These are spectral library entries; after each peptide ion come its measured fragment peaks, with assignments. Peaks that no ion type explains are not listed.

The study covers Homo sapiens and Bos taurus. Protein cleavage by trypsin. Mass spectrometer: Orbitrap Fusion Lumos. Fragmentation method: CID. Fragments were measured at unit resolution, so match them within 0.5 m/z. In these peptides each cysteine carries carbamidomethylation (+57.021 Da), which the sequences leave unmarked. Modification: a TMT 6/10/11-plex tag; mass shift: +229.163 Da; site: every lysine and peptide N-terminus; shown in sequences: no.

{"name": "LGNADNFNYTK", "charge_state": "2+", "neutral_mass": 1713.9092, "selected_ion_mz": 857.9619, "peakList": [[343.24, 7, "b1"], [376.20, 18, "y1"], [477.30, 16, "y2"], [514.21, 15, "b3"], [640.26, 11, "y3"], [700.26, 100, "b5"], [701.29, 45, "b5 M+1"], [754.29, 13, "y4"], [814.33, 14, "b6"], [901.36, 8, "y5"], [961.32, 9, "b7"], [998.39, 8, "y6-NH3"], [1015.35, 69, "y6"], [1075.38, 10, "b8"], [1130.34, 11, "y7"], [1131.34, 9, "y7 M+1"], [1201.45, 7, "y8"], [1339.40, 8, "b10"], [1340.39, 7, "b10 M+1"]]}
Assignment confidence: very high

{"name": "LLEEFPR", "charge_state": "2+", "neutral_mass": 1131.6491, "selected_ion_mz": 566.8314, "peakList": [[175.11, 3, "y1"], [272.19, 75, "y2"], [419.20, 7, "y3"], [420.21, 2, "y3 M+1"], [557.73, 3, "prec-H2O^2"], [660.25, 3, "y5-NH3"], [661.26, 2, "y5-NH3 M+1"], [714.37, 8, "b4"], [715.35, 4, "b4 M+1"], [861.46, 100, "b5"], [862.34, 63, "b5 M+1"]]}
Assignment confidence: high

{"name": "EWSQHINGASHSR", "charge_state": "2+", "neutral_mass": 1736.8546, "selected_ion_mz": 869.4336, "peakList": [[331.19, 20, "a1"], [359.18, 44, "b1"], [486.22, 23, "y4"], [517.28, 15, "a2"], [545.32, 43, "b2"], [614.30, 46, "y6"], [632.29, 30, "b3"], [690.44, 19, "y12^2"], [711.24, 25, "y7-NH3"], [728.25, 94, "y7"], [729.40, 36, "y7 M+1"], [739.08, 14, "b11^2"], [742.29, 26, "b4-H2O"], [760.30, 73, "b4"], [761.25, 25, "b4 M+1"], [782.43, 26, "b12^2"], [841.34, 63, "y8"], [842.35, 40, "y8 M+1"], [860.63, 100, "prec-H2O^2"], [897.30, 66, "b5"], [898.33, 29, "b5 M+1"], [978.33, 86, "y9"], [979.32, 46, "y9 M+1"], [1010.38, 57, "b6"], [1011.35, 32, "b6 M+1"], [1089.38, 14, "y10-NH3"], [1106.34, 22, "y10 or b7-H2O"], [1107.38, 25, "b7-NH3"], [1124.41, 26, "b7"], [1125.38, 19, "b7 M+1"], [1193.39, 55, "y11"], [1194.43, 37, "y11 M+1"], [1252.42, 23, "b9"], [1253.42, 17, "b9 M+1"], [1379.45, 50, "y12"], [1380.46, 50, "y12 M+1"]]}
Assignment confidence: very high

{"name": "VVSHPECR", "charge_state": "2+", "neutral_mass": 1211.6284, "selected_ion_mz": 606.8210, "peakList": [[301.21, 23, "a1"], [329.21, 34, "b1"], [335.13, 69, "y2"], [428.32, 38, "b2"], [515.35, 34, "b3"], [543.25, 28, "y4-H2O"], [561.22, 100, "y4"], [597.59, 67, "prec-H2O^2"], [624.32, 21, "a4"], [634.34, 26, "b4-H2O"], [652.31, 47, "b4"], [698.18, 22, "y5"], [785.21, 34, "y6"], [878.40, 99, "b6"], [879.33, 27, "b6 M+1"], [884.30, 71, "y7"]]}
Assignment confidence: very high

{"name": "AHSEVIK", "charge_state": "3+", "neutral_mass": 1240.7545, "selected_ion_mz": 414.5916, "peakList": [[263.14, 6, "b3^2"], [301.15, 32, "b1"], [376.21, 100, "y1"], [408.50, 36, "prec-H2O^3"], [433.67, 11, "b6^2"], [438.22, 9, "b2"], [489.32, 78, "y2"], [490.26, 19, "y2 M+1"], [525.24, 9, "b3"], [654.24, 7, "b4"], [753.30, 8, "b5"]]}
Assignment confidence: high
Alternatives: GLESHIK (very low)